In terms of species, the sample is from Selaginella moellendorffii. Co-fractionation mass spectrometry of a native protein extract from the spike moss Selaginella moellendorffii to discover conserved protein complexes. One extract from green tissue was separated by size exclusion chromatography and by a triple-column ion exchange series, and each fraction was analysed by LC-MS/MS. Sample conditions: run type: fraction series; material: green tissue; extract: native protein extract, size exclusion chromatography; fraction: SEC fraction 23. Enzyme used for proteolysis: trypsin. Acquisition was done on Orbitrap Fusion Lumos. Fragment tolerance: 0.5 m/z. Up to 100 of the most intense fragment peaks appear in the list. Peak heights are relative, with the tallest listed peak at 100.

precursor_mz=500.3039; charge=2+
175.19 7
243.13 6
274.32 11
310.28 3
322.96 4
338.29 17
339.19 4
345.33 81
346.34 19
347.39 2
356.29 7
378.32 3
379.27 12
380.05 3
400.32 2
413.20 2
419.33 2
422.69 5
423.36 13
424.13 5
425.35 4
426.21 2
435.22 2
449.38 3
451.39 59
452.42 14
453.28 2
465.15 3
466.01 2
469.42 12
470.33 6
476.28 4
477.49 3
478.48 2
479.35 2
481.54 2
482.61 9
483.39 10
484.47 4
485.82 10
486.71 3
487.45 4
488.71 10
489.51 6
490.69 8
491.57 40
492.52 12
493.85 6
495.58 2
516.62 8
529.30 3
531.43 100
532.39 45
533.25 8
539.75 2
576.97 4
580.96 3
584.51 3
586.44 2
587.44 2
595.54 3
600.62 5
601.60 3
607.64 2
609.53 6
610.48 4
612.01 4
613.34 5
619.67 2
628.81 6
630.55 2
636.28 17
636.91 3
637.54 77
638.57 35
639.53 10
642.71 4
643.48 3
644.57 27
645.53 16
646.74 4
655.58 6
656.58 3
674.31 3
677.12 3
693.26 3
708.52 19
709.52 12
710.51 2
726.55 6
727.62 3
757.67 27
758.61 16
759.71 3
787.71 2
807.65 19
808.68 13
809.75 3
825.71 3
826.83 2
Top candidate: ELLLWAVR
Chance of being right: 0.99
Chemical formula: C48H78N12O11; Precursor error: +1.9 ppm; Explained intensity: 64%; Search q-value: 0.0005; Protein: 1-aminocyclopropane-1-carboxylate synthase (SELMODRAFT_450993, D8RE86); Location: 142-149; Taxon: Selaginella moellendorffii
Marked peaks: y1 = 175.19, y2 = 274.32, b3-H2O = 338.29, y3 = 345.33, b3 = 356.29, y6^2 = 379.27, b4-H2O = 451.39, b4-H2O isotope = 452.42, b4 = 469.42, precursor-H2O^2 = 491.57, y4 = 531.43, y4 isotope = 532.39, b5-H2O = 637.54, b5-H2O isotope = 638.57, y5 = 644.57, b5 = 655.58, b5 isotope = 656.58, b6-H2O = 708.52, b6 = 726.55, b6 isotope = 727.62, y6 = 757.67, y6 isotope = 758.61, b7-H2O = 807.65, b7-H2O isotope = 808.68